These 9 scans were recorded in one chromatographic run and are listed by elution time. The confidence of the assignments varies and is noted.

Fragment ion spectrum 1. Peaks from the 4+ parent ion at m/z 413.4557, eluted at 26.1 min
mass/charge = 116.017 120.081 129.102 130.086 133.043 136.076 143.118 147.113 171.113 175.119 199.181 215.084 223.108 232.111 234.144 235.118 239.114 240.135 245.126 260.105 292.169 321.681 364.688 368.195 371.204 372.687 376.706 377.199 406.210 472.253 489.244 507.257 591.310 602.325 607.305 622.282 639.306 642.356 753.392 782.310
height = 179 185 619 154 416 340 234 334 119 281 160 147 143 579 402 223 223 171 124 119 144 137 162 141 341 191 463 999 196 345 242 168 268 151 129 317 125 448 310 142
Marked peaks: {"y1-H2O": 129.102, "y1-NH3": 130.086, "imm C(cam)": 133.043, "imm Y": 136.076, "int(GL-CO)": 143.118, "y1": 147.113, "int(GL)": 171.113, "int(C[Carbamidomethyl]V-CO)": 232.111, "y2": 234.144, "int(TH)": 239.114, "b4-H2O++": 245.126, "int(C[Carbamidomethyl]V)": 260.105, "b2": 292.169, "y6++": 321.681, "y3": 371.204, "y7-H2O++": 376.706, "y7-NH3++": 377.199, "b3": 406.210, "y4": 472.253, "b4-H2O": 489.244, "b4": 507.257, "b5": 622.282, "y6": 642.356, "y7-NH3": 753.392, "b6": 782.310}
First choice: KYNTDC[Carbamidomethyl]VQGLTHSK
Conf.: 0.99
Calculated mass: 1649.7832 Da; Species: Mus musculus

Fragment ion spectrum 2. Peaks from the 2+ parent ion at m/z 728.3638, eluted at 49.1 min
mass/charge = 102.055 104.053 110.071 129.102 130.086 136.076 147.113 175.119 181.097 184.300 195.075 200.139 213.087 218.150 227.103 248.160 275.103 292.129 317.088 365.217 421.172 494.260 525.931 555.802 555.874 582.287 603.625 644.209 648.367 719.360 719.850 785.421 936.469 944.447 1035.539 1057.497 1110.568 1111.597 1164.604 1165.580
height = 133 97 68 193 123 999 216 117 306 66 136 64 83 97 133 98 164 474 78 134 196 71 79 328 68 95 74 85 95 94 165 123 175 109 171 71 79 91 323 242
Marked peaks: {"imm E": 102.055, "y1-H2O": 129.102, "y1-NH3": 130.086, "imm Y": 136.076, "y1": 147.113, "y2-H2O": 200.139, "y2": 218.150, "b2-NH3": 275.103, "b2": 292.129, "y3": 365.217, "b3": 421.172, "y4": 494.260, "precursor-H2O++": 719.360, "precursor-NH3++": 719.850, "y8": 936.469, "b8-H2O": 944.447, "y9": 1035.539, "y10": 1164.604}
First choice: YQEVTNNLEFAK
Conf.: 0.99
Calculated mass: 1454.7042 Da; Species: Mus musculus

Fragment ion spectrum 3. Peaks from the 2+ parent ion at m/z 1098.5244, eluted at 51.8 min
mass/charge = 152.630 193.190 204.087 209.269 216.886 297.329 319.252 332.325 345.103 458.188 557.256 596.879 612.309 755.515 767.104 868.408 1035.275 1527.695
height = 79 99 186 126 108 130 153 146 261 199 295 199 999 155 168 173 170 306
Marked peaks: {"b4": 345.103, "b5": 458.188, "b6": 557.256, "y6": 612.309}
First choice: DDGGIVIC[Carbamidomethyl]EAQNQALPSGHSK
Conf.: 0.60

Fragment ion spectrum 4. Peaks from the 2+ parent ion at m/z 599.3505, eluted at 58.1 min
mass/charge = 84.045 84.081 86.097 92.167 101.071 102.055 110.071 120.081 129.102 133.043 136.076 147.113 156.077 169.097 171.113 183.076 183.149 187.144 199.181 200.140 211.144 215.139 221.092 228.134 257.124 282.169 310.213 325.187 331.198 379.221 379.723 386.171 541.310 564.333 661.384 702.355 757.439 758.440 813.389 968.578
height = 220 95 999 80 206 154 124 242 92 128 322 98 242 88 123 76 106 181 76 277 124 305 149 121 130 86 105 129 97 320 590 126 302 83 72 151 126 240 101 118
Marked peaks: {"imm K-NH3": 84.081, "imm L/I": 86.097, "y1-H2O": 129.102, "y1": 147.113, "b2": 171.113}
First choice: VAAPAVLNDISK
Conf.: 0.35

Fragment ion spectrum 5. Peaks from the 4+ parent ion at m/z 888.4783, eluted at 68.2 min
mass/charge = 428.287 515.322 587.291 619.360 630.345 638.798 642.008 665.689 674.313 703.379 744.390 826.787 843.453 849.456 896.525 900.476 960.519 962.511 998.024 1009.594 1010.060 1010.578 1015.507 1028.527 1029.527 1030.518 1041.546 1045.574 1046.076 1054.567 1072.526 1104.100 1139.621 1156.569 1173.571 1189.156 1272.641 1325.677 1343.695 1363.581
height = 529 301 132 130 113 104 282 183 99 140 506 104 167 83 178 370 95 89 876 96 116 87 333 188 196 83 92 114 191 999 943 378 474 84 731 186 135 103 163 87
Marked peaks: {"y4": 428.287, "y5": 515.322, "y12++": 587.291, "b11++": 619.360, "y6": 630.345, "b17+++": 642.008, "b18+++": 665.689, "b19+++": 703.379, "y7": 744.390, "b23+++": 826.787, "y8": 843.453, "b8": 896.525, "y9": 900.476, "b17++": 962.511, "b18++": 998.024, "b9": 1009.594, "y10": 1015.507, "b30+++": 1041.546, "b19-H2O++": 1045.574, "b19-H2O++ isotope": 1046.076, "b19++": 1054.567, "y11": 1072.526, "b20++": 1104.100, "b21++": 1139.621, "y12": 1173.571, "b22++": 1189.156, "y13": 1272.641, "y14": 1343.695}
First choice: TSPQQKLIIVEGC[Carbamidomethyl]QRQGAIVAVTGDGVNDSPALK isolated at M+1
Conf.: 0.90
Calculated mass: 3548.8621 Da

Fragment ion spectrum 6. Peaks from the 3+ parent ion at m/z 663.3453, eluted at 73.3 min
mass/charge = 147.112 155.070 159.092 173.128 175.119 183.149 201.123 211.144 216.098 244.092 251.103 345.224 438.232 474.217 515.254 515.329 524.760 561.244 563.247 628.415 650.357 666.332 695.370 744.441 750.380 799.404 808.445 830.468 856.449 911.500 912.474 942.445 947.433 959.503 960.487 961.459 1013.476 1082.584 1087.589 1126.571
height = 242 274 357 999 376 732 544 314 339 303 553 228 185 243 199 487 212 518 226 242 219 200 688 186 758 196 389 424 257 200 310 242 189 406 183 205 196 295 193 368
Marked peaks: {"a2": 173.128, "y1": 175.119, "b2": 201.123, "y3": 345.224, "y5": 515.329, "y6": 628.415, "y8": 830.468, "y9": 959.503}
First choice: TVQDALSSVQESDIAVVAR
Conf.: 0.99
Calculated mass: 1987.0222 Da; Species: Mus musculus

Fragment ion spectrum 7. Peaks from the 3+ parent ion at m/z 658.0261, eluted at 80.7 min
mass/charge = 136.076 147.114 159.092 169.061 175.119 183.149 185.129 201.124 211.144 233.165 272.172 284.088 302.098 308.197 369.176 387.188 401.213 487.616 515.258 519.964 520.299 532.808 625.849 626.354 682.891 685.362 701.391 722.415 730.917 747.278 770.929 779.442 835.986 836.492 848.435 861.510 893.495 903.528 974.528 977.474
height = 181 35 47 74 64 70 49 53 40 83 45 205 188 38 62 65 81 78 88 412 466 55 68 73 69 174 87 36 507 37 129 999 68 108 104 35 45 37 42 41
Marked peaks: {"imm W": 159.092, "b2-H2O": 169.061, "y1": 175.119, "int(LP-CO)": 183.149, "int(VT)": 201.124, "int(LP)": 211.144, "y2": 272.172, "b3-H2O": 284.088, "b3": 302.098, "int(LPP)": 308.197, "y8++": 532.808, "y9++": 625.849, "y9++ isotope": 626.354, "y11++": 730.917, "y12-NH3++": 770.929, "y12++": 779.442, "y13++": 835.986, "y13++ isotope": 836.492, "y7-NH3": 861.510, "y14++": 893.495}
First choice: EGDLPPLWWHIVTRPR
Conf.: 0.99
Calculated mass: 1971.0479 Da; Species: Mus musculus

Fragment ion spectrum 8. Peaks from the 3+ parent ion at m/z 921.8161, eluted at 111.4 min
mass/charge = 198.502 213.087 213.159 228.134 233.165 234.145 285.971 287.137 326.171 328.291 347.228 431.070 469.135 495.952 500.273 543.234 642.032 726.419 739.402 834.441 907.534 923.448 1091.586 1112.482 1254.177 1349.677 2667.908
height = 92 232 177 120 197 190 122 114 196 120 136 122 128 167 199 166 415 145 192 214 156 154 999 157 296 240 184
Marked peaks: {"b2": 213.159, "y2": 234.145, "y3": 347.228, "b5": 500.273, "y7": 834.441, "b10-H2O": 907.534, "y13": 1349.677}
First choice: LVSEAIAAGIFNDLGSGSNIDLC[Carbamidomethyl]VISK
Conf.: 0.60

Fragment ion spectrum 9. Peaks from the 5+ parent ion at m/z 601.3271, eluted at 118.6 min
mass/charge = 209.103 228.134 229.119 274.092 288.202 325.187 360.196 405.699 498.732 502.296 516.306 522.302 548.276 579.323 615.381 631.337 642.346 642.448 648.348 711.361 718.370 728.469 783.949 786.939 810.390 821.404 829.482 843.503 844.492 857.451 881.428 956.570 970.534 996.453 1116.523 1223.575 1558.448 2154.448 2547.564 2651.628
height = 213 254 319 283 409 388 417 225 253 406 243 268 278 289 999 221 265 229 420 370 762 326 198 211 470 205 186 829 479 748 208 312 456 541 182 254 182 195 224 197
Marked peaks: {"b2": 209.103, "int(VQ)": 228.134, "int(LD)": 229.119, "int(VQP)": 325.187, "b8++": 405.699, "b10++": 498.732, "y4": 502.296, "b5": 522.302, "b6": 579.323, "y5": 615.381, "y6": 728.469, "b8": 810.390, "b9": 881.428, "y8": 956.570, "b10": 996.453, "b12": 1223.575}
First choice: AHVTLGC[Carbamidomethyl]AADVQPVQTGLDLLDILQQVK
Conf.: 0.90
Calculated mass: 3001.5907 Da; Species: Mus musculus

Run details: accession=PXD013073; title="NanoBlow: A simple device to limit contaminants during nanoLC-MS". Species of origin: Mus musculus. Whole mouse brain lysed in SDC, reduced/alkylated, trypsin digested, HLB-SPE cleanup; Easy-nLC 1000 with 7 cm C18-AQ column, 12 or 120 min gradients, Q Exactive positive mode, top-15 DDA HCD. Sample details: material: brain tryptic digest; dose: 100 ng peptide injected. Protease for the digest: trypsin. Fragmentation was carried out by HCD, with Q Exactive as the instrument.